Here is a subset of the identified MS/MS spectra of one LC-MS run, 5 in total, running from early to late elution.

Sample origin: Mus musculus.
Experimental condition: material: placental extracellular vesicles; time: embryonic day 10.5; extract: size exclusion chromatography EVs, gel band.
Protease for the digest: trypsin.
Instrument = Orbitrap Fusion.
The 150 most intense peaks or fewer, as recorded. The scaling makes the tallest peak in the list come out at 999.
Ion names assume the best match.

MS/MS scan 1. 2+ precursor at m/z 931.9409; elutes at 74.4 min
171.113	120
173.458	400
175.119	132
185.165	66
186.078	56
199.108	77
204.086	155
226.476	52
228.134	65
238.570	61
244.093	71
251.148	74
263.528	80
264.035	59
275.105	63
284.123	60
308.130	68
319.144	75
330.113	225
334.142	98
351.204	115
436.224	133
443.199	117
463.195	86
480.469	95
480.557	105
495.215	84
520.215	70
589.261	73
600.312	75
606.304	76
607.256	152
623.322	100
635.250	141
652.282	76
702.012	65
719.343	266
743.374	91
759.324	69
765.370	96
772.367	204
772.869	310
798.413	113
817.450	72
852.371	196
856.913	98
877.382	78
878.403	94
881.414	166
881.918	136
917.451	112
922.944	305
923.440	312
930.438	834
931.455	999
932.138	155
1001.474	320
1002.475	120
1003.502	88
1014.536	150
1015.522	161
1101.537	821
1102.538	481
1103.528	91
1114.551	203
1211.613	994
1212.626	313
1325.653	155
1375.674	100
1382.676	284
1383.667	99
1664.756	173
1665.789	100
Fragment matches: 308.13 y(2), 436.22 y(3), 719.34 y(6), 1001.47 y(9), 1114.55 y(10), 1211.61 y(11), 606.30 y(11)++, 1325.65 y(12), 1382.68 y(13), 765.37 y(14)++, 334.14 b(3), 652.28 b(6), 463.20 b(4)-H2O, 520.22 b(5)-H2O, 635.25 b(6)-NH3, 922.94 prec-H2O++, 284.12 int. PAD, 319.14 int. FGN, 495.22 int. PNPAD, 623.32 int. PNPADK, 923.44 prec-H2O++ iso1, 1002.48 y(9) iso1, 1212.63 y(11) iso1, 1383.67 y(13) iso1
Rank 1: EGFFGNPLAPNPADKC[+58.0055]K (90%)

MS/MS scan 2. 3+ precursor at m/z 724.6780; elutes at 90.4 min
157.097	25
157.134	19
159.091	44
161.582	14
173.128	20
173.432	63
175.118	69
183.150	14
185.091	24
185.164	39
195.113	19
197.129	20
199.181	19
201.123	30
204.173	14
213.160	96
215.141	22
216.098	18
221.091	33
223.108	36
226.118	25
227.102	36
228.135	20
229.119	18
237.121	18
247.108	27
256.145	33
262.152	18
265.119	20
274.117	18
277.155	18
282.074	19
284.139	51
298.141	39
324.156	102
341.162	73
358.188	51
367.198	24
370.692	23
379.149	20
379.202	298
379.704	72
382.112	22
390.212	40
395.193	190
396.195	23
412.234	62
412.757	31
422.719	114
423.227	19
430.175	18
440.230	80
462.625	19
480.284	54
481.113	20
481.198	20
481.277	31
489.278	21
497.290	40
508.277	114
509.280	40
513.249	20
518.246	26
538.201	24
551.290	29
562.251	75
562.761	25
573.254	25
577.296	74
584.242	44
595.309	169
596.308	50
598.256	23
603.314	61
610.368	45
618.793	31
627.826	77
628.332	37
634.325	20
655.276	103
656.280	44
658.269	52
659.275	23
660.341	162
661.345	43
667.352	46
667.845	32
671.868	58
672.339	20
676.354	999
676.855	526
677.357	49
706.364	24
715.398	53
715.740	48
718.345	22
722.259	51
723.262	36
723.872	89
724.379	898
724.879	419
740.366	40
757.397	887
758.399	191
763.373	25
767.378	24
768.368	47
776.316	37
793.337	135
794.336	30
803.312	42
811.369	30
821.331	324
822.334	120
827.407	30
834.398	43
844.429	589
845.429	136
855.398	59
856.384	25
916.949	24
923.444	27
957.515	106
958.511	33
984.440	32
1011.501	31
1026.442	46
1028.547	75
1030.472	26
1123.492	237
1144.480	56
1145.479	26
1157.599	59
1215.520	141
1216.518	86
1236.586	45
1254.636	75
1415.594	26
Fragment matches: 175.12 y(1), 262.15 y(2), 390.21 y(3), 489.28 y(4), 603.31 y(5), 660.34 y(6), 757.40 y(7), 379.20 y(7)++, 844.43 y(8), 422.72 y(8)++, 957.52 y(9), 1028.55 y(10), 1157.60 y(11), 1254.64 y(12), 627.83 y(12)++, 676.35 y(13)++, 221.09 b(2), 382.11 b(3), 722.26 b(6), 821.33 b(7), 1144.48 b(10), 1215.52 b(11), 740.37 y(7)-NH3, 370.69 y(7)-NH3++, 827.41 y(8)-NH3, 1011.50 y(10)-NH3, 667.35 y(13)-H2O++, 667.85 y(13)-NH3++, 803.31 b(7)-H2O, 793.34 a(7), 157.10 int. GV, 173.13 int. IS-CO, 185.09 int. SP, 195.11 int. PP, 197.13 int. VP, 201.12 int. IS, 216.10 int. QS, 227.10 int. PE, 228.14 int. VQ, 256.15 int. PW-CO, 284.14 int. PW, 298.14 int. PEA, 324.16 int. PPE, 341.16 int. PWG, 395.19 int. PPEA, 423.23 int. VPPE, 440.23 int. PWGV, 508.28 int. PPEAI, 595.31 int. PPEAIS, 159.09 imm(W), 379.70 y(7)++ iso1, 396.20 int. PPEA iso1, 509.28 int. PPEAI iso1, 596.31 int. PPEAIS iso1, 628.33 y(12)++ iso1, 661.35 y(6) iso1, 676.86 y(13)++ iso1, 677.36 y(13)++ iso2, 723.26 b(6) iso1, 758.40 y(7) iso1, 794.34 a(7) iso1, 822.33 b(7) iso1, 845.43 y(8) iso1, 958.51 y(9) iso1, 1145.48 b(10) iso1, 1216.52 b(11) iso1
Rank 1: YGC[+58.0055]PWGVPPEAISPGNVQSR (90%)

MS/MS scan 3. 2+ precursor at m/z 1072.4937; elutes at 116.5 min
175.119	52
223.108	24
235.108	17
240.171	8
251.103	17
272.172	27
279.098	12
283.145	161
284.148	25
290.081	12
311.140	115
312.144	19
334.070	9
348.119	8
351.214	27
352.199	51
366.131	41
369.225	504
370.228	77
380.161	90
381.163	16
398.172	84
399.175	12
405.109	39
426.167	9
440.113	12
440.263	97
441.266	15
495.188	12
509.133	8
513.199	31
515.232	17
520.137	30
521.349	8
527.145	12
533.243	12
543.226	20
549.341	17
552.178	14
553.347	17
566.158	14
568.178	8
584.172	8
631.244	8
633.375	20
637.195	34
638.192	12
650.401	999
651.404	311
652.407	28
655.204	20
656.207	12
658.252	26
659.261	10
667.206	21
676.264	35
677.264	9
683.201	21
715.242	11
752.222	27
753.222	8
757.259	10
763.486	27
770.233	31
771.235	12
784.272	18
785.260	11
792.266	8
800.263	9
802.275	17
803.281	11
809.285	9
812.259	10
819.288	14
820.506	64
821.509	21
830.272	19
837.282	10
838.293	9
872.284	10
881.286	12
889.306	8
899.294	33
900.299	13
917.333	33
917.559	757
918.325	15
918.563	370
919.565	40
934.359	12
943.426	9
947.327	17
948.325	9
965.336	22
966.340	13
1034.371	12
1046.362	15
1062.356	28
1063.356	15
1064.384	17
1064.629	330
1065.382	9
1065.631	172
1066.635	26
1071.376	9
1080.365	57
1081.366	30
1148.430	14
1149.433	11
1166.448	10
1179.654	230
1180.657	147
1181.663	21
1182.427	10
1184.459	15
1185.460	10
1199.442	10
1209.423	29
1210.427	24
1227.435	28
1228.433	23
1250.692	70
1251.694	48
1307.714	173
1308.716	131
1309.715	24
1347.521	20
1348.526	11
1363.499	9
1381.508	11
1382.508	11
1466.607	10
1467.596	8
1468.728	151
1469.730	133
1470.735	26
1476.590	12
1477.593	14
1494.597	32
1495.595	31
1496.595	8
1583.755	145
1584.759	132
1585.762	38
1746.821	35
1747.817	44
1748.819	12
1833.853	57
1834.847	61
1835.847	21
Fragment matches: 175.12 y(1), 272.17 y(2), 369.23 y(3), 440.26 y(4), 553.35 y(5), 650.40 y(6), 763.49 y(7), 820.51 y(8), 917.56 y(9), 1064.63 y(10), 1179.65 y(11), 1250.69 y(12), 1307.71 y(13), 1468.73 y(14), 1583.76 y(15), 1746.82 y(16), 1833.85 y(17), 311.14 b(2), 398.17 b(3), 676.26 b(5), 837.28 b(6), 965.34 b(8), 1080.37 b(9), 1227.44 b(10), 1381.51 b(12), 1494.60 b(13), 351.21 y(3)-H2O, 352.20 y(3)-NH3, 633.38 y(6)-NH3, 380.16 b(3)-H2O, 543.23 b(4)-H2O, 658.25 b(5)-H2O, 947.33 b(8)-H2O, 1062.36 b(9)-H2O, 1209.42 b(10)-H2O, 1363.50 b(12)-H2O, 1476.59 b(13)-H2O, 283.15 a(2), 809.29 a(6), 1199.44 a(10), 1466.61 a(13), 223.11 int. SY-CO, 235.11 int. FS, 251.10 int. SY, 279.10 int. YD, 290.08 int. C[+58.0055]GA, 334.07 int. DC[+58.0055]G, 348.12 int. SYD-H2O, 366.13 int. SYD, 405.11 int. DC[+58.0055]GA, 440.11 int. YDC[+58.0055], 513.20 int. FSYD, 527.15 int. SYDC[+58.0055], 549.34 int. PGIPLA, 284.15 a(2) iso1, 312.14 b(2) iso1, 370.23 y(3) iso1, 381.16 b(3)-H2O iso1, 399.18 b(3) iso1, 441.27 y(4) iso1, 651.40 y(6) iso1, 652.41 y(6) iso2, 659.26 b(5)-H2O iso1, 677.26 b(5) iso1, 821.51 y(8) iso1, 838.29 b(6) iso1, 918.56 y(9) iso1, 919.57 y(9) iso2, 948.33 b(8)-H2O iso1, 966.34 b(8) iso1, 1063.36 b(9)-H2O iso1, 1065.63 y(10) iso1, 1066.64 y(10) iso2, 1081.37 b(9) iso1, 1180.66 y(11) iso1, 1181.66 y(11) iso2, 1210.43 b(10)-H2O iso1, 1228.43 b(10) iso1, 1251.69 y(12) iso1, 1308.72 y(13) iso1, 1309.72 y(13) iso2, 1382.51 b(12) iso1, 1467.60 a(13) iso1, 1469.73 y(14) iso1, 1470.74 y(14) iso2, 1477.59 b(13)-H2O iso1, 1495.60 b(13) iso1, 1496.60 b(13) iso2, 1584.76 y(15) iso1, 1585.76 y(15) iso2, 1747.82 y(16) iso1, 1748.82 y(16) iso2, 1834.85 y(17) iso1, 1835.85 y(17) iso2
Rank 1: YFSYDC[+58.0055]GADFPGIPLAPPR (90%)

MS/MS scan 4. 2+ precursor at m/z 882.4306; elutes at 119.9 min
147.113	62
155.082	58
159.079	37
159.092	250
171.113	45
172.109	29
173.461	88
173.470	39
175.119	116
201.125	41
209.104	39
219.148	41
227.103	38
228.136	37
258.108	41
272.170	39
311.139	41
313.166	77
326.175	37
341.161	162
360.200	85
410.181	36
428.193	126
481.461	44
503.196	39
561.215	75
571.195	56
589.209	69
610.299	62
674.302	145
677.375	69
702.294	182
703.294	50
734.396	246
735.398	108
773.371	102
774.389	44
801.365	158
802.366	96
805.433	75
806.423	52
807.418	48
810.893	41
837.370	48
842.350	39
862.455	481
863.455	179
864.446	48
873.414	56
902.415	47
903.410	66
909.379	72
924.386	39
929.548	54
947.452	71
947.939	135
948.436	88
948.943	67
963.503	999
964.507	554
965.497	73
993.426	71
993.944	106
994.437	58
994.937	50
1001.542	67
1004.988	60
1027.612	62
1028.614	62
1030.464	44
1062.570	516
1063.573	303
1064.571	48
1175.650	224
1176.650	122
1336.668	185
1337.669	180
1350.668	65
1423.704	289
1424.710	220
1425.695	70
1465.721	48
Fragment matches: 175.12 y(1), 360.20 y(3), 677.38 y(6), 734.40 y(7), 805.43 y(8), 862.46 y(9), 963.50 y(10), 1062.57 y(11), 1175.65 y(12), 1336.67 y(13), 1423.70 y(14), 155.08 b(2), 341.16 b(3), 428.19 b(4), 589.21 b(5), 702.29 b(6), 801.37 b(7), 902.42 b(8), 1030.46 b(10), 410.18 b(4)-H2O, 571.20 b(5)-H2O, 313.17 a(3), 561.22 a(5), 674.30 a(6), 773.37 a(7), 159.08 int. TG, 171.11 int. LG, 201.13 int. VT, 159.09 imm(W), 703.29 b(6) iso1, 735.40 y(7) iso1, 802.37 b(7) iso1, 863.46 y(9) iso1, 864.45 y(9) iso2, 964.51 y(10) iso1, 965.50 y(10) iso2, 1063.57 y(11) iso1, 1064.57 y(11) iso2, 1176.65 y(12) iso1, 1337.67 y(13) iso1, 1424.71 y(14) iso1, 1425.70 y(14) iso2
Rank 1: PGWSC[+58.0055]LVTGAGGFLGQR (90%)

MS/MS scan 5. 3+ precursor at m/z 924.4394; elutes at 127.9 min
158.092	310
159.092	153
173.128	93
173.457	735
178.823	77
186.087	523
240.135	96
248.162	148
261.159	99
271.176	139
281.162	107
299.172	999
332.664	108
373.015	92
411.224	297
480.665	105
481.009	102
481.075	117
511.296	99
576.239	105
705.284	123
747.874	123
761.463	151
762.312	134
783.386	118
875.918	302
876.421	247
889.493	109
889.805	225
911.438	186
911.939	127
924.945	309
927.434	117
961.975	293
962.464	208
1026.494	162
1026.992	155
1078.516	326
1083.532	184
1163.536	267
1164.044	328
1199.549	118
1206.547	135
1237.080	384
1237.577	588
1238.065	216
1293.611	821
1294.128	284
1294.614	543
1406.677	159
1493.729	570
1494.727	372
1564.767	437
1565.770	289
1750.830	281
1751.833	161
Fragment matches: 248.16 y(2), 411.22 y(3), 1078.52 y(9), 1206.55 y(10), 1293.61 y(11), 1406.68 y(12), 1493.73 y(13), 1564.77 y(14), 1750.83 y(15), 875.92 y(15)++, 911.44 y(16)++, 961.98 y(17)++, 1026.49 y(18)++, 1163.54 y(20)++, 1237.08 y(21)++, 186.09 b(2), 299.17 b(3), 281.16 b(3)-H2O, 158.09 a(2), 271.18 a(3), 261.16 int. LF, 159.09 imm(W), 876.42 y(15)++ iso1, 911.94 y(16)++ iso1, 962.46 y(17)++ iso1, 1026.99 y(18)++ iso1, 1164.04 y(20)++ iso1, 1237.58 y(21)++ iso1, 1238.07 y(21)++ iso2, 1294.61 y(11) iso1, 1494.73 y(13) iso1, 1565.77 y(14) iso1, 1751.83 y(15) iso1
Rank 1: NALFC[+58.0055]LETAWASISQSQESHVYTK (90%)